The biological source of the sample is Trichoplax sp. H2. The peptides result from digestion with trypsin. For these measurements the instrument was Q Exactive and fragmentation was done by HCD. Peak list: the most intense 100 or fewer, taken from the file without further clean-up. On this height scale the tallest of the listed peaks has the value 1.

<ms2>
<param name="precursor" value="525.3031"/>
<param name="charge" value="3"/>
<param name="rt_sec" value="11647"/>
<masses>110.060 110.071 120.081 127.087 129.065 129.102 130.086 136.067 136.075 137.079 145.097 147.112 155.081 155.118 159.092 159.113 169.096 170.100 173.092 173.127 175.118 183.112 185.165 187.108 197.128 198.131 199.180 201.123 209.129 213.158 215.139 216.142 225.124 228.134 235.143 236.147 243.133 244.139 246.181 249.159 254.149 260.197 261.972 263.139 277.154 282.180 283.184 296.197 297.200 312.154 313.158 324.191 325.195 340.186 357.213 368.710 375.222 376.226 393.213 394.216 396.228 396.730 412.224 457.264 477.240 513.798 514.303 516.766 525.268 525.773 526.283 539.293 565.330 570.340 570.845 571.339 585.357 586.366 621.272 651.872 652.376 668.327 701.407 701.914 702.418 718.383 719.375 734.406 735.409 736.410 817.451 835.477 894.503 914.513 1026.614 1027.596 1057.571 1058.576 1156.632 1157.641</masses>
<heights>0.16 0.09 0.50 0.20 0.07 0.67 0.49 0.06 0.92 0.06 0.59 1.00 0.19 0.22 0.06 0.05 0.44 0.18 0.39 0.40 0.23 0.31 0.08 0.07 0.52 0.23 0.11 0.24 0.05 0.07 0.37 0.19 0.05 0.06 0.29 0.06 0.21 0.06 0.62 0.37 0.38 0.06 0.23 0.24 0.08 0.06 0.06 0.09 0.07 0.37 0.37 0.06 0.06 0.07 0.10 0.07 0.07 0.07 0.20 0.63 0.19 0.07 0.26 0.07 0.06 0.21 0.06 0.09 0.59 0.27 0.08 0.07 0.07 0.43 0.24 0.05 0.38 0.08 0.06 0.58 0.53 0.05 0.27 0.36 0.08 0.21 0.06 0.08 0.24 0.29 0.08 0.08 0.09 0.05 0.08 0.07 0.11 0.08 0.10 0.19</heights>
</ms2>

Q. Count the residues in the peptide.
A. Length: 14 residues.

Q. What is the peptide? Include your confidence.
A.
* ATVYILGRDPIEVK (0.99)

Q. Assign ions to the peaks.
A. [(129.102, "y1-H2O"), (130.086, "y1-NH3"), (136.075, "Y immonium"), (137.079, "Y immonium iso1"), (145.097, "a2"), (147.112, "y1"), (155.081, "b2-H2O"), (173.092, "b2"), (246.181, "y2"), (254.149, "b3-H2O"), (340.186, "int PIE"), (357.213, "y3-H2O"), (375.222, "y3"), (457.264, "y8^2+"), (513.798, "y9^2+"), (514.303, "y9^2+ iso1"), (570.340, "y10^2+"), (570.845, "y10^2+ iso1"), (585.357, "y5"), (586.366, "y5 iso1"), (651.872, "y11^2+"), (652.376, "y11^2+ iso1"), (701.407, "y12^2+"), (701.914, "y12^2+ iso1"), (702.418, "y12^2+ iso2")]

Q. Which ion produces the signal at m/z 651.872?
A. The ion y11^2+ gives the peak at m/z 651.872; it corresponds to the last 11 residues (YILGRDPIEVK), charge 2+.

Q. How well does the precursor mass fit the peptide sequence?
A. Calculation gives m/z 525.3031, hence an error of 0.0 ppm.

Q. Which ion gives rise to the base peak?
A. m/z 147.112 is due to y1, that is, the last residue (K), charge 1+.